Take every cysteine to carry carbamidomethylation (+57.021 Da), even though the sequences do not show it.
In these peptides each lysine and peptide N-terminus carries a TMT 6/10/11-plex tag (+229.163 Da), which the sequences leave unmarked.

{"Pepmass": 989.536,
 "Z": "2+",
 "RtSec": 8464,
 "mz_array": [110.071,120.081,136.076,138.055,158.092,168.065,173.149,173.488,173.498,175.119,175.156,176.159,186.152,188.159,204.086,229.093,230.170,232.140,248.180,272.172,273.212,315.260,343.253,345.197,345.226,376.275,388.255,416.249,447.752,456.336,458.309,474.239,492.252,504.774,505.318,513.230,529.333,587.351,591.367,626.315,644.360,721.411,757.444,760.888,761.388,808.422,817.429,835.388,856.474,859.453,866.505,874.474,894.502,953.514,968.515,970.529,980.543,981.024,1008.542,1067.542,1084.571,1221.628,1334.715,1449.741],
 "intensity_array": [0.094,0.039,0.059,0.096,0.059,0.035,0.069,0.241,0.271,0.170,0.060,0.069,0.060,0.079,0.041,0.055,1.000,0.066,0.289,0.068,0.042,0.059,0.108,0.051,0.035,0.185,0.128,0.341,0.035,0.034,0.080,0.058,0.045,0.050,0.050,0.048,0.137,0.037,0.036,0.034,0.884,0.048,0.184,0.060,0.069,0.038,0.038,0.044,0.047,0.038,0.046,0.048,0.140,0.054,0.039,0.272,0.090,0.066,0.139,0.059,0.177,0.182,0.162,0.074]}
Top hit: WIDIHNPATNELIGR (firm, 99%)
Monoisotopic mass: 1977.0635 Da
Matched intensity: 64%
Cleavages seen: 11 of 14
Ion assignments: 175.12: y1 +R, 232.14: y2 +G, 345.23: y3 +I, 458.31: y4 +L, 587.35: y5 +E, 970.53: y9, 1084.57: y10 +N, 1221.63: y11 +H, 1334.72: y12 +I, 1449.74: y13 +D, 416.25: b1 +W, 529.33: b2 +I, 644.36: b3 +D, 757.44: b4 +I, 894.50: b5 +H, 1008.54: b6 +N, 760.89: b11++, 817.43: b12++ +L, 158.09: y1-NH3, 1067.54: y10-NH3, 808.42: b12-H2O++, 388.26: a1, 866.51: a5, 981.02: precursor-NH3++, 513.23: int PATNE, 626.32: int PATNEL, 110.07: imm. H, 230.17: tag ion, 761.39: b11++ 13C

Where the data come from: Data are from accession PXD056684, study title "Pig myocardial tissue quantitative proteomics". The sample was obtained from Sus scrofa domesticus. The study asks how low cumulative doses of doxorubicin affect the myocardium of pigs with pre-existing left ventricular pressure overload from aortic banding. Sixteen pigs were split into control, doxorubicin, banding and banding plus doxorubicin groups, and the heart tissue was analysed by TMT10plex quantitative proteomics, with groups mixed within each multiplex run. Enzyme used for proteolysis: trypsin. Peptides were fragmented with HCD and the spectra were recorded on Orbitrap Fusion.